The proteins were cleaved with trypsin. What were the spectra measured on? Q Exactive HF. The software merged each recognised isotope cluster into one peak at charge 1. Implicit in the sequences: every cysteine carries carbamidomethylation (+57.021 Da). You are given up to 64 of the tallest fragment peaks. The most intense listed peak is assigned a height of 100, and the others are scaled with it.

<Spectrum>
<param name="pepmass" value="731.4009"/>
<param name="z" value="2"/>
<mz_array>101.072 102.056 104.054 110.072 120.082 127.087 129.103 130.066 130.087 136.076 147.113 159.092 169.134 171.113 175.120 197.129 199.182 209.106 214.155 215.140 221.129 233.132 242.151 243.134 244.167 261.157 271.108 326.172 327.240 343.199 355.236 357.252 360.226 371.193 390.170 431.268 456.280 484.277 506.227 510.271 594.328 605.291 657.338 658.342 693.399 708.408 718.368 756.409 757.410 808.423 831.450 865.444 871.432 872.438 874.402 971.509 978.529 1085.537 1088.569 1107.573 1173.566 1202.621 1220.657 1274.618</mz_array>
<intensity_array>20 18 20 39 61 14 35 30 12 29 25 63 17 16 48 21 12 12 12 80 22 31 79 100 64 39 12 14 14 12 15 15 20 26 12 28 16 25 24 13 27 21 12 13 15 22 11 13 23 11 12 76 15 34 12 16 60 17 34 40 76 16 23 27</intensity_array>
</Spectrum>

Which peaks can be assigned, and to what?
y1 +K 147.113, y2 +N 261.157, y3 +V 360.226, y5 +YA 594.328, y6 +V 693.399, y7 +D 808.423, y8 +G 865.444, y9 +I 978.529, y10 +E 1107.573, y11 +L 1220.657, b3 +AGI 242.151, b4 +L 355.236, b5 +E 484.277, y1-H2O 129.103, y1-NH3 130.087, y3-NH3 343.199, a2 101.072, a3 214.155, a4 327.240, a5 456.280, E immonium 102.056, Y immonium 136.076

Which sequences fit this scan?
AGILEIGDVYAVNK
Confidence: 99%

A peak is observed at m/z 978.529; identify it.
m/z 978.529 is assigned as y9, that is, the last 9 residues (IGDVYAVNK), charge 1+.

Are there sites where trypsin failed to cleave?
No missed sites.